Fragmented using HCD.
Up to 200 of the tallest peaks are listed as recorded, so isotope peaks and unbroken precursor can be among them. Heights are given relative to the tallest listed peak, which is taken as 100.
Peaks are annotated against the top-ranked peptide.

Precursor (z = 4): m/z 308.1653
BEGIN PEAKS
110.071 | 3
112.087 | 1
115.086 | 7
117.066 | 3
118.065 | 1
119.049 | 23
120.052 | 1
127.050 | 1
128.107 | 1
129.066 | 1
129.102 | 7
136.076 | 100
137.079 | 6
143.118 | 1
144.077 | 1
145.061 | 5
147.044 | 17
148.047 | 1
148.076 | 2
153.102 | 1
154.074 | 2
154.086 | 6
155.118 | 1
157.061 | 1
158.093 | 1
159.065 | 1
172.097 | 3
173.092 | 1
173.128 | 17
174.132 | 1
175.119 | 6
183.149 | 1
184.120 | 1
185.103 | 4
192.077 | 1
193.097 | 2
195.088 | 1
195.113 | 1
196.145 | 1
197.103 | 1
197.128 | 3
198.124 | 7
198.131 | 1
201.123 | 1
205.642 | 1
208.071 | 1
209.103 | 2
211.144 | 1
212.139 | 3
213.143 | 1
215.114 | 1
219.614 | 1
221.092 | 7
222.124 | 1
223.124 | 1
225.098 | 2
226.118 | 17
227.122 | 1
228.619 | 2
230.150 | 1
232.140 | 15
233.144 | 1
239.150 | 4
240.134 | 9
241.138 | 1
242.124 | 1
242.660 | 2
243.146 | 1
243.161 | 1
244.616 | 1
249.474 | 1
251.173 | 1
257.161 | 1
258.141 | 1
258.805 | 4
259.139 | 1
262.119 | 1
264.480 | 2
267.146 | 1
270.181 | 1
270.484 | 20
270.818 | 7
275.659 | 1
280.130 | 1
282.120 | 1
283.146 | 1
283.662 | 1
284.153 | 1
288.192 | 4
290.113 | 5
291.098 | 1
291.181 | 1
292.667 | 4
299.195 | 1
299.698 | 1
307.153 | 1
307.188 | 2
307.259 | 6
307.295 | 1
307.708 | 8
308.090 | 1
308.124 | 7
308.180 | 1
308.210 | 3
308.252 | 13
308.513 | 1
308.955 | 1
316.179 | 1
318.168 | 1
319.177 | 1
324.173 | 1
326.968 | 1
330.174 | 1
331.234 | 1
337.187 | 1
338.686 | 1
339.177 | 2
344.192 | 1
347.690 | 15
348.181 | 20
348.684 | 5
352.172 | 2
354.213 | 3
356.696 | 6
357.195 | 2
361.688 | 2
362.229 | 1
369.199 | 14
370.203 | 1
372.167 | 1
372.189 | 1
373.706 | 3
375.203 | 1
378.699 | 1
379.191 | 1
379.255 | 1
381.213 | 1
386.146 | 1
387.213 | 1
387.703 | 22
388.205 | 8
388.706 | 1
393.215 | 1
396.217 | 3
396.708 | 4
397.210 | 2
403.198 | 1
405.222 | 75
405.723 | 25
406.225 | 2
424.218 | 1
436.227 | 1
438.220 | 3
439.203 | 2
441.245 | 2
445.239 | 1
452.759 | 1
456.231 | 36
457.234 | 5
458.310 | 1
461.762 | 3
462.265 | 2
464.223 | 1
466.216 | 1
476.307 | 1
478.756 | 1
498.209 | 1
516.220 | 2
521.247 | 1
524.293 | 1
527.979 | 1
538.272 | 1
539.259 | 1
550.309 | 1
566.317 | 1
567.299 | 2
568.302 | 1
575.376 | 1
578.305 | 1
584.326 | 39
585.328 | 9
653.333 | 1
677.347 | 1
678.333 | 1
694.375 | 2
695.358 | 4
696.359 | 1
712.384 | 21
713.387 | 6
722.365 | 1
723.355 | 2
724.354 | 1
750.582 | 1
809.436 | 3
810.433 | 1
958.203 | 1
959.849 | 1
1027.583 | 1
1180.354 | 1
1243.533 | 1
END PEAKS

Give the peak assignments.
110.071,H immonium
112.087,R-NH3 immonium
117.066,internal GS-CO
127.050,internal GS-H2O
136.076,Y immonium
137.079,Y immonium M+1
145.061,internal GS
158.093,y1-NH3
173.128,internal SL-CO
174.132,internal SL-CO M+1
175.119,y1
183.149,internal LP-CO
185.103,y3^2
193.097,a2
195.088,internal HG
197.103,internal SH-CO
198.124,internal PQ-CO
201.123,internal SL
211.144,internal LP
215.114,y2-NH3
219.614,y4-H2O^2
221.092,b2
225.098,internal SH
226.118,internal PQ
227.122,internal PQ M+1
228.619,y4^2
232.140,y2
233.144,y2 M+1
257.161,internal QK
270.484,y7^3
270.818,y7^3 M+1
280.130,a3
282.120,internal SHG
283.662,y5-H2O^2
284.153,y5-NH3^2
290.113,b3-H2O
292.667,y5^2
337.187,y9^3
344.192,internal QKS
347.690,y6-H2O^2
348.181,y6-NH3^2
348.684,y6-NH3^2 M+1
352.172,y3-NH3
354.213,internal PQK
356.696,y6^2
357.195,y6^2 M+1
369.199,y3
370.203,y3 M+1
396.217,y7-H2O^2
396.708,y7-NH3^2
397.210,y7-NH3^2 M+1
403.198,b4-H2O
405.222,y7^2
405.723,y7^2 M+1
406.225,y7^2 M+2
438.220,y4-H2O
439.203,y4-NH3
441.245,internal PQKS
452.759,y8-H2O^2
456.231,y4
457.234,y4 M+1
461.762,y8^2
462.265,y8^2 M+1
566.317,y5-H2O
567.299,y5-NH3
568.302,y5-NH3 M+1
578.305,internal PQKSH
584.326,y5
585.328,y5 M+1
694.375,y6-H2O
695.358,y6-NH3
696.359,y6-NH3 M+1
712.384,y6
713.387,y6 M+1
809.436,y7
810.433,y7 M+1

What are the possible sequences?
YGSLPQKSHGR
Reliability: firm, 99%

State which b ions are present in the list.
b2.